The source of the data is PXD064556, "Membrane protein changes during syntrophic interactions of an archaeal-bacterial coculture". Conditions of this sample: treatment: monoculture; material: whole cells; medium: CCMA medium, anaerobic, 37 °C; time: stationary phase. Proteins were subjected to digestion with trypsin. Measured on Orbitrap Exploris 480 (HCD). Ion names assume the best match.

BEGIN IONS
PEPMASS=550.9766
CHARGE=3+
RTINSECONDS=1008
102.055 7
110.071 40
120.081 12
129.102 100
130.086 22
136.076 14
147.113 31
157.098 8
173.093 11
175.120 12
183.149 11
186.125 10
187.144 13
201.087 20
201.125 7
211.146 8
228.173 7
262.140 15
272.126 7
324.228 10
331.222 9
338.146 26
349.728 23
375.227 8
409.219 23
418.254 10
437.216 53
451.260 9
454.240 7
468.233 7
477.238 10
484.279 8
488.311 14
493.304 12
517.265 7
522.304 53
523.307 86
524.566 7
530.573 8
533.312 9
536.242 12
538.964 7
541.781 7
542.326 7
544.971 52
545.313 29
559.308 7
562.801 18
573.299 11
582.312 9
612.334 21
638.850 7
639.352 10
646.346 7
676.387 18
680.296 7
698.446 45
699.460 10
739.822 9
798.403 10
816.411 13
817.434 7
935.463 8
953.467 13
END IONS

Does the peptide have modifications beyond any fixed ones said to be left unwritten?
Negative.

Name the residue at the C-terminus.
K (lysine).

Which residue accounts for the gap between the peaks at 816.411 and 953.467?
For a gap of 137.056, the match is histidine (H), with residue mass 137.059.

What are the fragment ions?
147.113	y1
262.140	y2
375.227	y3
488.311	y4
698.446	y6
349.728	y6++
418.254	y7++
562.801	y10++
612.334	y11++
676.387	y12++
451.260	y12+++
484.279	y13+++
201.087	b2
816.411	b8
953.467	b9
477.238	b9++
582.312	b11++
638.850	b12++
129.102	y1-H2O
130.086	y1-NH3
798.403	b8-H2O
935.463	b9-H2O
468.233	b9-H2O++
573.299	b11-H2O++
102.055	a1
173.093	a2
544.971	p-H2O+++
183.149	int(PI-CO)
211.146	int(PI)
228.173	int(VK)
324.228	int(PIL)
110.071	Imm-H
639.352	b12++ iso1

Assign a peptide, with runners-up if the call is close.
EAVKVSSDHPILIDK
Confidence: 0.99